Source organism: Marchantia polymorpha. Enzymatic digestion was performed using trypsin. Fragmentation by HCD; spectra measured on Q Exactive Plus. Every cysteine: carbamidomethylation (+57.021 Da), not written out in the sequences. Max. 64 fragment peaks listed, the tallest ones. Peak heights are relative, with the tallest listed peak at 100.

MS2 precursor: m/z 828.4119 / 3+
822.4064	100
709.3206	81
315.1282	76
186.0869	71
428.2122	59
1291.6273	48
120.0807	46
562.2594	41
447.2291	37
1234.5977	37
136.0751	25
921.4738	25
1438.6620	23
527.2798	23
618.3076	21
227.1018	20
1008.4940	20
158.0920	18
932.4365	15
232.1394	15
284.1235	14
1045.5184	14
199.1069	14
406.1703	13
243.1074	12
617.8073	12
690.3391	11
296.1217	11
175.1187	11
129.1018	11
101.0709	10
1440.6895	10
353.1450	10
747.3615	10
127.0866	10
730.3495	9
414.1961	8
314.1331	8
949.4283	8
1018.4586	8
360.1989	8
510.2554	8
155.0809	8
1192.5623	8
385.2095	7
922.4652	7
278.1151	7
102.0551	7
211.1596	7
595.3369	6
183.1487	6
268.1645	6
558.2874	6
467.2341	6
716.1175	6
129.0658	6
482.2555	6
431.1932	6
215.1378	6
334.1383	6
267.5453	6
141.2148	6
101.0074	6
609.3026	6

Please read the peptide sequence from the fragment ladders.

From precursor m/z 828.4119 and charge 3+, the neutral mass comes to 2482.214 Da.

y ions: C-terminus first, starting mass water plus a proton (19.018):
y1 175.1187: +156.1009 = R
y2 232.1394: +57.0207 = G
y3 360.1989: +128.0595 = Q
y4 447.2291: +87.0302 = S
y5 562.2594: +115.0303 = D
y6 709.3206: +147.0612 = F
y7 822.4064: +113.0858 = L/I
y8 921.4738: +99.0674 = V
y9 1008.4940: +87.0202 = S
y11 1234.5977: +226.1037 = perhaps E + P (order unknown)
y12 1291.6273: +57.0296 = G
Going from the last y ion to the whole peptide (MH+): 1191.59 = an open gap

Take a proton (1.007) as the start and read the b series from the N-terminus:
b2 186.0869: +185.0796 = perhaps A + N, or G + Q (order unknown)
b3 315.1282: +129.0413 = E
b4 428.2122: +113.0840 = L/I
b5 527.2798: +99.0676 = V
b6 690.3391: +163.0593 = Y
b7 747.3615: +57.0224 = G
b9 932.4365: +185.0750 = perhaps A + N, or G + Q (order unknown)
b10 1045.5184: +113.0819 = L/I

Across the two ladders, b 1045.5184 to the complement of y 1291.6273: 147.08 = F

Combined: [185.0796 Da]ELVYG[185.0750 Da]LFG[226.1037 Da]SVLFDSQGR. These steps give only the mass of each gap. L is written for L/I.

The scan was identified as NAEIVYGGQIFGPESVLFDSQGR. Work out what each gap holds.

- NA: calculated 185.080, observed 185.0796
- GQ: calculated 185.080, observed 185.0750
- PE: calculated 226.095, observed 226.1037
Total: 2482.213 Da calculated, 2482.214 Da from the precursor.

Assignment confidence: 0.99
Interpreted peaks: 175.1187 y1, 232.1394 y2, 360.1989 y3, 447.2291 y4, 562.2594 y5, 709.3206 y6, 822.4064 y7, 921.4738 y8, 1008.4940 y9, 1234.5977 y11, 617.8073 y11²⁺, 1291.6273 y12, 186.0869 b2, 315.1282 b3, 428.2122 b4, 527.2798 b5, 690.3391 b6, 747.3615 b7, 932.4365 b9, 1045.5184 b10, 609.3026 y11-NH3²⁺, 510.2554 b5-NH3, 730.3495 b7-NH3, 158.0920 a2, 127.0866 GP-CO internal, 155.0809 GP internal, 199.1069 PE-CO internal, 227.1018 PE internal, 243.1074 GGQ internal, 284.1235 GPE internal, 296.1217 PES-H2O internal, 314.1331 PES internal, 406.1703 YGGQ internal, 431.1932 FGPE internal, 101.0709 imm Q, 102.0551 imm E, 120.0807 imm F, 136.0751 imm Y